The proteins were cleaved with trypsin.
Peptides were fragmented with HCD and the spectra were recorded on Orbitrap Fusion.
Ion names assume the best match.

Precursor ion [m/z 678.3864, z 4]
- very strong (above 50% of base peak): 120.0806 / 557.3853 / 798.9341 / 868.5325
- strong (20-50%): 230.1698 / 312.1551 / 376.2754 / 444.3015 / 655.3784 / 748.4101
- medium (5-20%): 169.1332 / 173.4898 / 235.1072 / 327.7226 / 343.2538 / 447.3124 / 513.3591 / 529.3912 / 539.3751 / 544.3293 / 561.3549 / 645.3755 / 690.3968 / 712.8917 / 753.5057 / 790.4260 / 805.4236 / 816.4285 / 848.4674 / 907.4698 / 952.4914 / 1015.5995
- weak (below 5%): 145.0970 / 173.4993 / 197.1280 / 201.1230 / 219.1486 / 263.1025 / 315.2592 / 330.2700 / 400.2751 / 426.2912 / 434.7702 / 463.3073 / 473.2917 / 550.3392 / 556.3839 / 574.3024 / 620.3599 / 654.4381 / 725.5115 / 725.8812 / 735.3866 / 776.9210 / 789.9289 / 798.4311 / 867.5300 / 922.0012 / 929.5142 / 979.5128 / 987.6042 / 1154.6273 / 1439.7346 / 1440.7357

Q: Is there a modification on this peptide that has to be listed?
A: Yes, namely a TMT 6/10/11-plex tag on the N-terminus, a TMT 6/10/11-plex tag on K12 and a TMT 6/10/11-plex tag on K18.

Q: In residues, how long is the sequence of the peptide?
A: It contains 18 residues.

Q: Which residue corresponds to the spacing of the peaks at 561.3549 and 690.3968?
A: A residue mass of 129.0426, that of glutamate (E), matches the observed gap of 129.0419.

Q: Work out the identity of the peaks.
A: 120.0806 [imm F] | 169.1332 [int(PV-CO)] | 197.1280 [int(PV)] | 201.1230 [int(VT)] | 230.1698 [intact tag] | 235.1072 [int(DF-CO)] | 263.1025 [int(DF)] | 312.1551 [int(PVD)] | 315.2592 [a1] | 343.2538 [b1] | 376.2754 [y1] | 426.2912 [b2-H2O] | 444.3015 [b2] | 447.3124 [y2] | 473.2917 [int(DK[TMT6plex])] | 529.3912 [a3] | 539.3751 [b3-H2O] | 544.3293 [y3-NH3] | 557.3853 [b3] | 561.3549 [y3] | 620.3599 [int(DK[TMT6plex]F)] | 645.3755 [int(TADK[TMT6plex])] | 654.4381 [b4] | 655.3784 [y7++] | 690.3968 [y4] | 712.8917 [y8++] | 725.5115 [a5] | 735.3866 [int(DK[TMT6plex]FD)] | 748.4101 [y9++] | 753.5057 [b5] | 789.9289 [y10-H2O++] | 790.4260 [y10-NH3++] | 798.9341 [y10++] | 805.4236 [y5] | 848.4674 [y11++] | 868.5325 [b6] | 922.0012 [y12++] | 952.4914 [y6] | 979.5128 [y13++] | 987.6042 [a7] | 1015.5995 [b7]

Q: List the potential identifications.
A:
1. [TMT6plex]-ITLPVDFVTADK[TMT6plex]FDENAK[TMT6plex] - 99%
Apparently also in the isolation window: [TMT6plex]-NETLELLSEPPVC[Carbamidomethyl]SVNFSSK[TMT6plex], 4+, precursor 677.86. Ions: 463.3073 [y2] | 550.3392 [y3] | 574.3024 [b3] | 816.4285 [b5] | 929.5142 [b6]